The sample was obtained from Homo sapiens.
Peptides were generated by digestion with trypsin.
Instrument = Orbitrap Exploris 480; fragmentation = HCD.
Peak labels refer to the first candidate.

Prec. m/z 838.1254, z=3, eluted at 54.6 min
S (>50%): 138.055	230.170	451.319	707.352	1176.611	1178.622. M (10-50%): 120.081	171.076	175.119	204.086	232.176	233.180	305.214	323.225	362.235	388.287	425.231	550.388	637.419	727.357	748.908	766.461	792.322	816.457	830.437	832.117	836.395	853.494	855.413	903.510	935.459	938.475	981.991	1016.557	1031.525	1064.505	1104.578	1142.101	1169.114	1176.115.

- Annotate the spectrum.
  {"y1": 451.32, "y2": 550.39, "y3": 637.42, "y4": 766.46, "y5": 853.49, "y6": 1016.56, "y10++": 903.51, "b1": 362.24, "b4": 707.35, "b5": 836.40, "b6": 935.46, "b7": 1064.51, "b8++": 748.91, "b9++": 830.44, "b11++": 938.48, "b12++": 981.99, "b13++": 1031.53, "prec-H2O+++": 832.12, "intact tag": 305.21}

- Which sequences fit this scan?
  [TMTpro]-GTEDEVEK[TMTpro]YSESVK[TMTpro]
Assignment confidence: 99%
Could also be: n/a

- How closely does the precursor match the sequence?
  Calculated m/z: 838.1248; error: +0.7 ppm.